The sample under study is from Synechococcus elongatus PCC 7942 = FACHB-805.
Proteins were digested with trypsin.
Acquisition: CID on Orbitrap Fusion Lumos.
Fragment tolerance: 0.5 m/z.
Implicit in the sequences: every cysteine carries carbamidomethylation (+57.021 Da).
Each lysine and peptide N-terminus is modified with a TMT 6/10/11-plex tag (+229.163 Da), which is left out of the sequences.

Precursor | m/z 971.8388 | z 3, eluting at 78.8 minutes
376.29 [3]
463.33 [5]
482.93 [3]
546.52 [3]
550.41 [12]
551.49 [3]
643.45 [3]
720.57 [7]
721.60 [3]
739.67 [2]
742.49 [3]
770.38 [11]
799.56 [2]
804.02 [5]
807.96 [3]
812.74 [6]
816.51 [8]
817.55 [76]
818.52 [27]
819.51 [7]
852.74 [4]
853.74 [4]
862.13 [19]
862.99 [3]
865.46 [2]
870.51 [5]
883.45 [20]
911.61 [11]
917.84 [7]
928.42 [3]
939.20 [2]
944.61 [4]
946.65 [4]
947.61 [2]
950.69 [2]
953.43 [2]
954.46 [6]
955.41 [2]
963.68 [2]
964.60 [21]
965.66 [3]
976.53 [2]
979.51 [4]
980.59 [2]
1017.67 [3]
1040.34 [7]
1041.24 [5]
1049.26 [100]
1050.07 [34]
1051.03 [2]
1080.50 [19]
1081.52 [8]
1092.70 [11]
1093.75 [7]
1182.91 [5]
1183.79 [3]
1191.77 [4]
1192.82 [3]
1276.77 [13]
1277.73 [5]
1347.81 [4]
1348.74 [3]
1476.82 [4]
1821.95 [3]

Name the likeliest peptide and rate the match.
{"YTQDNQTPVAEM(ox)VVQFPGLSSK": "99%"}

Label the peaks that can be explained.
376.29 y_1
463.33 y_2
550.41 y_3
720.57 y_5
817.55 y_6
964.60 y_7
482.93 y_7(2+)
1092.70 y_8
1191.77 y_9
979.51 b_6
1080.50 b_7
1276.77 b_9
1347.81 b_10
1476.82 b_11
862.13 b_13(2+)
1821.95 b_14
911.61 b_14(2+)
1049.26 b_16(2+)
799.56 y_6-H2O
946.65 y_7-H2O
551.49 y_3 iso1
721.60 y_5 iso1
818.52 y_6 iso1
965.66 y_7 iso1
980.59 b_6 iso1
1081.52 b_7 iso1
1093.75 y_8 iso1
1192.82 y_9 iso1
1277.73 b_9 iso1
1348.74 b_10 iso1

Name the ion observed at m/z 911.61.
The peak at m/z 911.61 is b_14(2+): the first 14 residues (YTQDNQTPVAEMVV), charge 2+.

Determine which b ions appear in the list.
b6, b7, b9, b10, b11, b13, b14 and b16.

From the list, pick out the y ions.
y1, y2, y3, y5, y6, y7, y8 and y9.